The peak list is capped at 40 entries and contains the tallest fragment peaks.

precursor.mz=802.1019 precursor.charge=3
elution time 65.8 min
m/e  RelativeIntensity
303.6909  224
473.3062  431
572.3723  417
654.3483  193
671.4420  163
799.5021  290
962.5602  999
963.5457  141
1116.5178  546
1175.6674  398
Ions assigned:
473.31: y5
572.37: y6
671.44: y7
799.50: y8
962.56: y9
1175.67: y11
1116.52: b11
What it could be:
1. FKANGEPETAAINVYQVVGGVIK, probable
Calculated monoisotopic mass: 2403.2798 Da
Error: +1.7 ppm
From protein: Branched-chain amino acid ABC transporter periplasmic protein (RAM_31480, A0A9R0UBG1)
Taxon: Amycolatopsis mediterranei
Residues the ladder does not order: F1-A11, N13-V14, G19-K23

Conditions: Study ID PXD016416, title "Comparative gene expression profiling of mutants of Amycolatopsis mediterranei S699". Sample source (organism): Amycolatopsis mediterranei S699. The sample: material: cells. For digestion, trypsin was used. Spectrometer: Q Exactive.